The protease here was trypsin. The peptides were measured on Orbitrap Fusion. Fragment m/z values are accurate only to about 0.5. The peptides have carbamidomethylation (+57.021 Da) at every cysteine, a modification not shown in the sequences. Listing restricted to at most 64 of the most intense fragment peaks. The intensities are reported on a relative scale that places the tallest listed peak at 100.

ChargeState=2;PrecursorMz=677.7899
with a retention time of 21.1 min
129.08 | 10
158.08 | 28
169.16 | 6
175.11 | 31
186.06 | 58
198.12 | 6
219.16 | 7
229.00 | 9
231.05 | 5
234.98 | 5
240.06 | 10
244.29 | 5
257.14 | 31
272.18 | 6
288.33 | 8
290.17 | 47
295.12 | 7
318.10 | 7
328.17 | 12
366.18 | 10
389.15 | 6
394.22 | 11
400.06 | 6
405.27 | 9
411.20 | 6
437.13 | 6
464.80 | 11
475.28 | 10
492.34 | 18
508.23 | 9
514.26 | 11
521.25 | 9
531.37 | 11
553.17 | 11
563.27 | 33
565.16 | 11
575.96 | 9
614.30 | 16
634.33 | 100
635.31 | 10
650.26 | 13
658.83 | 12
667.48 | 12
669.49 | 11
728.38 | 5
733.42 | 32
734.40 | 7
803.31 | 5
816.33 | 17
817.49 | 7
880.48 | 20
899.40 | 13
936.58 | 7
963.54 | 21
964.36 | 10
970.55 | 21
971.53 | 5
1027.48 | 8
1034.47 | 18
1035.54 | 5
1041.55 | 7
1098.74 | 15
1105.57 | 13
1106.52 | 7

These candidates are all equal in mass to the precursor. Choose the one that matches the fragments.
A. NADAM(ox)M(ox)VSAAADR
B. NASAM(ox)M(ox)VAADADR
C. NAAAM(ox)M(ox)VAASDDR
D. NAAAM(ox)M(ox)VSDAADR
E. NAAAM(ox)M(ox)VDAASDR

NAAAM(ox)M(ox)VAASDDR (C).

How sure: high
Assigned peaks: 158.08 a2 or y1-NH3, 169.16 b2-NH3, 175.11 y1, 186.06 b2, 240.06 b3-NH3, 257.14 b3, 272.18 y2-H2O, 290.17 y2, 328.17 b4, 405.27 y3, 475.28 b5, 492.34 y4, 514.26 y9++, 563.27 y5, 634.33 y6, 635.31 y6 M+1, 733.42 y7, 734.40 y7 M+1, 880.48 y8, 1027.48 y9